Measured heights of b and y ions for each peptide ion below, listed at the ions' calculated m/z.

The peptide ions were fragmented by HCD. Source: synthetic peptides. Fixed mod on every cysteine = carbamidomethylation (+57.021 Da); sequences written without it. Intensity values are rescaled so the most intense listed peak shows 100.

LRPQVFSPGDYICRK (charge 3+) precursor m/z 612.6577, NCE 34
147.113	21	y1
248.156	9	b4^2+
270.192	20	b2
288.668	4	y4^2+
297.690	12	b5^2+
303.214	6	y2
370.200	17	y5^2+
414.740	12	b7^2+
427.713	5	y6^2+
456.224	10	y7^2+
463.245	40	y3
495.304	50	b4
504.750	81	y8^2+
548.266	16	y9^2+
576.329	38	y4
594.372	100	b5
739.392	49	y5
741.441	42	b6
783.890	4	y13^2+
828.473	64	b7
854.419	27	y6
911.440	60	y7
982.547	3	b9
1008.493	72	y8
1095.525	22	y9
1097.574	26	b10
1242.594	5	y10
1260.637	3	b11

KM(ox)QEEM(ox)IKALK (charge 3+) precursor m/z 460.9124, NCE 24
147.113	29	y1
360.228	14	y6^2+
424.749	14	y7^2+
459.329	14	y4
533.239	14	b4
553.300	14	y9^2+
561.270	29	b9^2+
617.812	57	b10^2+
626.817	100	y10^2+

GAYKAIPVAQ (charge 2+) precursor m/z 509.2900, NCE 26
129.066	6	b2
147.076	100	y1
218.114	95	y2
292.129	2	b3
317.182	2	y3
351.203	30	b7^2+
400.737	4	b8^2+
414.235	59	y4
420.224	5	b4
436.255	5	b9^2+
491.261	24	b5
527.319	4	y5
604.345	89	b6
701.398	6	b7
726.451	2	y7
800.466	81	b8
871.504	71	b9
889.514	4	y8

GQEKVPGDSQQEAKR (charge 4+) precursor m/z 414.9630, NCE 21
175.119	2	y1
186.087	15	b2
187.629	1	y3^2+
315.130	5	b3
320.177	1	b6^2+
372.520	78	y10^3+
374.251	2	y3
380.209	1	y6^2+
405.542	1	y11^3+
406.201	7	b8^2+
423.725	12	y7^2+
443.225	8	b4
448.241	6	y12^3+
481.239	12	y8^2+
491.255	31	y13^3+
503.294	3	y4
509.749	29	y9^2+
542.293	19	b5
558.276	100	y10^2+
607.810	10	y11^2+
631.352	3	y5

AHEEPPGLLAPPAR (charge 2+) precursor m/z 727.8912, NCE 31
175.119	2	y1
209.103	54	b2
338.146	34	b3
343.209	1	y3
440.262	15	y4
446.274	2	y9^2+
467.188	29	b4
494.801	24	y10^2+
511.299	7	y5
564.241	2	b5
624.383	5	y6
692.373	6	y13^2+
737.467	1	y7
794.488	3	y8
831.400	2	b8
891.541	18	y9
944.484	1	b9
988.594	100	y10
1015.521	3	b10
1117.636	20	y11
1246.679	32	y12

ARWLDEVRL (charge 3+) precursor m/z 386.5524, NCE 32
132.102	9	y1
207.616	3	b3^2+
228.146	78	b2
288.203	38	y2
387.271	100	y3
414.225	47	b3
516.314	60	y4
527.309	29	b4
631.341	71	y5
642.336	31	b5
771.378	5	b6

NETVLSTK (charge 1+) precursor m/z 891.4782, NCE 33
147.113	17	y1
244.093	89	b2
248.160	21	y2
335.193	76	y3
345.140	56	b3
444.209	53	b4
448.277	100	y4
547.345	21	y5
557.293	21	b5
648.393	29	y6
777.435	8	y7

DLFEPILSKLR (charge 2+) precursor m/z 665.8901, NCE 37
175.119	8	y1
229.118	43	b2
288.203	3	y2
308.711	1	y5^2+
365.253	1	y6^2+
376.187	10	b3
413.779	17	y7^2+
416.298	3	y3
503.330	14	y4
505.229	1	b4
616.414	23	y5
729.498	9	y6
826.551	100	y7
955.594	18	y8
1102.662	11	y9

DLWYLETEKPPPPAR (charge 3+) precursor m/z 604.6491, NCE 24
229.118	18	b2
269.161	2	y5^2+
317.687	16	y6^2+
381.735	2	y7^2+
415.198	14	b3
440.262	4	y4
496.780	6	y9^2+
537.314	7	y5
561.301	14	y10^2+
578.261	4	b4
617.843	42	y11^2+
634.367	32	y6
691.345	2	b5
699.375	99	y12^2+
762.462	3	y7
783.896	2	b13^2+
792.414	100	y13^2+
992.552	1	y9

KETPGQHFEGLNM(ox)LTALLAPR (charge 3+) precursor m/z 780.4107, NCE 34
172.108	3	y3^2+
175.119	34	y1
258.145	18	b2
272.172	31	y2
343.209	34	y3
359.193	19	b3
389.696	7	b7^2+
456.293	41	y4
463.230	5	b8^2+
556.262	9	b10^2+
569.377	37	y5
612.804	11	b11^2+
640.414	67	y6
641.325	12	b6
669.826	26	b12^2+
741.462	100	y7
743.343	11	b13^2+
778.384	12	b7
849.953	8	y15^2+
854.546	44	y8
925.453	7	b8
991.020	10	y18^2+
1001.581	20	y9

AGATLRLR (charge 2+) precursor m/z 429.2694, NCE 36
129.066	67	b2
175.119	100	y1
200.103	51	b3
279.198	8	y4^2+
288.203	29	y2
301.151	12	b4
329.722	13	y5^2+
342.214	2	b7^2+
365.240	16	y6^2+
393.751	36	y7^2+
414.235	1	b5
444.304	4	y3
557.388	8	y4
570.336	37	b6
658.436	9	y5
683.420	8	b7
729.473	6	y6
786.494	8	y7